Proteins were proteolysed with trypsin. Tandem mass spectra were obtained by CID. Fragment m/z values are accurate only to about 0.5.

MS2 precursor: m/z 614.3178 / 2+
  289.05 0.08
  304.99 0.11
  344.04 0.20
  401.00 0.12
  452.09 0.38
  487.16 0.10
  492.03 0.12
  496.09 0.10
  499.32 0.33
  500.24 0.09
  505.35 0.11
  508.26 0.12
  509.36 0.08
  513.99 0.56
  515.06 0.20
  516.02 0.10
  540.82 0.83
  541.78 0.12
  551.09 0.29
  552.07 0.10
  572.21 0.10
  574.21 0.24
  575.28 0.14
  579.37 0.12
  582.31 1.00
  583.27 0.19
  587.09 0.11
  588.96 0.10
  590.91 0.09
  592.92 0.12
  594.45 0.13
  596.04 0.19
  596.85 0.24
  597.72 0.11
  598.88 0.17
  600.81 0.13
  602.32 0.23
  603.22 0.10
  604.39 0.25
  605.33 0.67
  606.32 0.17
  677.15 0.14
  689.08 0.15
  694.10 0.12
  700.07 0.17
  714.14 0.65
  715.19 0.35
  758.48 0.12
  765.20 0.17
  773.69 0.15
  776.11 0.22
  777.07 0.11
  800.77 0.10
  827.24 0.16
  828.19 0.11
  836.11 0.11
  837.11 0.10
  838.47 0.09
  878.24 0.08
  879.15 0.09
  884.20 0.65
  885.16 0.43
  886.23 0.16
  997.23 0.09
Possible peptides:
* DDIGLYVFASK (prob. 0.99)
Modified residues: none; Monoisotopic mass: 1226.6183 Da; Precursor error: +2.2 ppm; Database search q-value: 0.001; Order not shown by the fragments: A9-K11
Peak assignments:
  289.05 0.08 "?"
  304.99 0.11 "y3"
  344.04 0.20 "b3"
  401.00 0.12 "b4"
  452.09 0.38 "y4"
  487.16 0.10 "?"
  492.03 0.12 "?"
  496.09 0.10 "b5-H2O"
  499.32 0.33 "y9^2"
  500.24 0.09 "?"
  505.35 0.11 "?"
  508.26 0.12 "?"
  509.36 0.08 "?"
  513.99 0.56 "b5"
  515.06 0.20 "b5 M+1"
  516.02 0.10 "?"
  540.82 0.83 "?"
  541.78 0.12 "?"
  551.09 0.29 "y5"
  552.07 0.10 "y5 M+1"
  572.21 0.10 "?"
  574.21 0.24 "?"
  575.28 0.14 "?"
  579.37 0.12 "?"
  582.31 1.00 "?"
  583.27 0.19 "?"
  587.09 0.11 "?"
  588.96 0.10 "?"
  590.91 0.09 "?"
  592.92 0.12 "?"
  594.45 0.13 "?"
  596.04 0.19 "?"
  596.85 0.24 "?"
  597.72 0.11 "?"
  598.88 0.17 "?"
  600.81 0.13 "?"
  602.32 0.23 "?"
  603.22 0.10 "?"
  604.39 0.25 "?"
  605.33 0.67 "precursor-H2O^2"
  606.32 0.17 "?"
  677.15 0.14 "b6"
  689.08 0.15 "?"
  694.10 0.12 "?"
  700.07 0.17 "?"
  714.14 0.65 "y6"
  715.19 0.35 "y6 M+1"
  758.48 0.12 "?"
  765.20 0.17 "?"
  773.69 0.15 "?"
  776.11 0.22 "b7"
  777.07 0.11 "b7 M+1"
  800.77 0.10 "?"
  827.24 0.16 "y7"
  828.19 0.11 "?"
  836.11 0.11 "?"
  837.11 0.10 "?"
  838.47 0.09 "?"
  878.24 0.08 "?"
  879.15 0.09 "?"
  884.20 0.65 "y8"
  885.16 0.43 "y8 M+1"
  886.23 0.16 "?"
  997.23 0.09 "y9"